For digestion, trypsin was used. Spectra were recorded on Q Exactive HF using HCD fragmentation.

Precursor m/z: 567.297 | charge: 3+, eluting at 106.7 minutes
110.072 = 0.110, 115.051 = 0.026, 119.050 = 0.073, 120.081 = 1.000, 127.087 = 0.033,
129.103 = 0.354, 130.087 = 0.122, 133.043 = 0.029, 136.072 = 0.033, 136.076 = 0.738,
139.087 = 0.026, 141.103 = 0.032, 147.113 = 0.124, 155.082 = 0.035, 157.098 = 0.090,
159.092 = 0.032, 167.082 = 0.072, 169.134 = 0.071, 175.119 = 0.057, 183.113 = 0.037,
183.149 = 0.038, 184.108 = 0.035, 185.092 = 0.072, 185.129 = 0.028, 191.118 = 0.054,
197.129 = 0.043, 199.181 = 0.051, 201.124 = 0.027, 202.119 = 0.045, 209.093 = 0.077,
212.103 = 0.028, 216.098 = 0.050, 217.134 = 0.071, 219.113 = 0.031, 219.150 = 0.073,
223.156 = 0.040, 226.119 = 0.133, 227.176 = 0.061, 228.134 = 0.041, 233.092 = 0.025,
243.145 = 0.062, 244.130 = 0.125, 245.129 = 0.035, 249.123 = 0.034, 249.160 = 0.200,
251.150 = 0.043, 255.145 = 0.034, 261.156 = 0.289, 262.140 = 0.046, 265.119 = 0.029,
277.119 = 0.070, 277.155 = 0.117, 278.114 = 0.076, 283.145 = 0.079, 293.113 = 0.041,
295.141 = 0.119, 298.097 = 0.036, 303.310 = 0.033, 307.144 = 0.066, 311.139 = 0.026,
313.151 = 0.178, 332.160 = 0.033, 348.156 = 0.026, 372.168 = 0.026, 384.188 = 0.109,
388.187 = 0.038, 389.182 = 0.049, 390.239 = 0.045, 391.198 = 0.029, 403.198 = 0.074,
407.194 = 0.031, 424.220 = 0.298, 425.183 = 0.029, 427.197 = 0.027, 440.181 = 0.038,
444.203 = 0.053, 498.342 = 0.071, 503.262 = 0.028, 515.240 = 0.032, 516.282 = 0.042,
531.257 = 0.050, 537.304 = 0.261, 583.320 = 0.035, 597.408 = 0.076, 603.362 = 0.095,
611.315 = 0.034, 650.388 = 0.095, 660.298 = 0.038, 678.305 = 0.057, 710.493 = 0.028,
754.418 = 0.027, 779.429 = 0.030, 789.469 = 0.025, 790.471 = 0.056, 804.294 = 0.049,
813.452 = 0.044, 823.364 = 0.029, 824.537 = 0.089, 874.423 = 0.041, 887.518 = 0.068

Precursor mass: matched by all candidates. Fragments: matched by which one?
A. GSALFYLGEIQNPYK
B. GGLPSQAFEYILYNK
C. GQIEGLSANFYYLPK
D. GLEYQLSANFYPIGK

Best fit: B
b and y ion matches: 2 for A, 9 for B, 1 for C and 1 for D.

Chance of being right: 0.99
Assigned peaks: 115.05 is b2+, 120.08 is Imm-F, 129.10 is y1-H2O+, 130.09 is y1-NH3+, 136.08 is Imm-Y, 147.11 is y1+, 228.13 is b3+, 243.15 is y2-H2O+, 244.13 is y2-NH3+, 261.16 is y2+, 295.14 is int PSQ-H2O, 313.15 is int PSQ, 348.16 is int AFE, 384.19 is int PSQA, 390.24 is int YIL, 391.20 is int LYN, 407.19 is y3-NH3+, 424.22 is y3+, 440.18 is int FEY, 531.26 is int PSQAF, 537.30 is y4+, 583.32 is a7+, 611.32 is b7+, 650.39 is y5+, 660.30 is int PSQAFE, 813.45 is y6+